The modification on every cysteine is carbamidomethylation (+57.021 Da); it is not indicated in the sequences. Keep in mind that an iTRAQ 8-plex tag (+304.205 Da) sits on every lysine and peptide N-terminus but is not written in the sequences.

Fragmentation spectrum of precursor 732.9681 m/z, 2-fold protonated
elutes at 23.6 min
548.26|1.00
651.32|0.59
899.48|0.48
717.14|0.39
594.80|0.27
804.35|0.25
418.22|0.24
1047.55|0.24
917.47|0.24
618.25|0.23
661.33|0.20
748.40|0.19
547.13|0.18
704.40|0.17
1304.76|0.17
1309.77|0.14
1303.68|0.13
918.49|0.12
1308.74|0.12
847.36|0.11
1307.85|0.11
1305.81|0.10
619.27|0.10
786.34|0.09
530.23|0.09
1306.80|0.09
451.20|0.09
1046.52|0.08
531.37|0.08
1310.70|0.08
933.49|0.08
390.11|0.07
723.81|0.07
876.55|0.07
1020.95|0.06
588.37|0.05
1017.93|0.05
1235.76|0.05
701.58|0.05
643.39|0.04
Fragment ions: 451.20: y1 +K, 548.26: y2 +P, 661.33: y3 +L, 748.40: y4 +S, 847.36: y5 +V, 918.49: y6 +A, 1047.55: y7 +E, 418.22: b1 +I, 547.13: b2 +E, 618.25: b3 +A, 717.14: b4 +V, 804.35: b5 +S, 917.47: b6 +L, 530.23: y2-H2O, 643.39: y3-H2O, 786.34: b5-H2O, 899.48: b6-H2O, 390.11: a1, 723.81: parent-H2O²⁺, 619.27: b3+i
Proposed sequence: IEAVSLPK
How sure: secure, 99%
Competing matches: none
Molecular formula: C53[13C]14H117N15[15N]2O18 | Theoretical neutral mass: 1463.9173 Da | Backbone bonds with an ion: 7 of 7 | Protein's organism: Saccharomyces cerevisiae | Precursor neutral mass: 1463.922 Da | Order not fixed by the main ion series: none

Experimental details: The sample material stems from Saccharomyces cerevisiae. Proteolysis: trypsin. Ion dissociation was performed by CID. Fragments were measured at unit resolution, so match them within 0.5 m/z.